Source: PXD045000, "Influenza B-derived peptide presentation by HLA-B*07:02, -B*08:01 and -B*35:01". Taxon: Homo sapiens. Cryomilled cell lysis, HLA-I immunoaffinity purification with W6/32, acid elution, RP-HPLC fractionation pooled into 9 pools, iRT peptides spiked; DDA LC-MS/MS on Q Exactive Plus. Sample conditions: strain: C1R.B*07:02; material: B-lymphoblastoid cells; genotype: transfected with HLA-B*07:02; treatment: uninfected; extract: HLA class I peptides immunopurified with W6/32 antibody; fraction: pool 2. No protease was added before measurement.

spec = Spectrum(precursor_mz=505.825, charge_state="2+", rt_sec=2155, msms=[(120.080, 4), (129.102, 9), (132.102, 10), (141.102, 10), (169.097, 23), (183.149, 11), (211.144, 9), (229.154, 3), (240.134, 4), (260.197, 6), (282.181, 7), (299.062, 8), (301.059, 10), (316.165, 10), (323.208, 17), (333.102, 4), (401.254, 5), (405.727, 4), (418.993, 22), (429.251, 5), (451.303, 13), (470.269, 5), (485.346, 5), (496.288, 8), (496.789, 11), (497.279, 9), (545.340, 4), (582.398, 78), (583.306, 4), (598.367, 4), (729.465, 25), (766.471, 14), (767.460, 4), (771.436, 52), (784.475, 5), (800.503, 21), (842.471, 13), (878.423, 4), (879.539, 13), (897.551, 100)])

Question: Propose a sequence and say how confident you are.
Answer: LPAFPPKKL
Match confidence: very high, 99%

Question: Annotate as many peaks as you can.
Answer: 132.10 (y1) | 260.20 (y2) | 485.35 (y4) | 582.40 (y5) | 729.47 (y6) | 800.50 (y7) | 897.55 (y8) | 211.14 (b2) | 282.18 (b3) | 429.25 (b4) | 879.54 (b8) | 183.15 (a2) | 401.25 (a4) | 141.10 (PA-CO internal) | 169.10 (PA internal) | 316.17 (PAF internal) | 323.21 (PPK internal) | 451.30 (PPKK internal) | 120.08 (F immonium)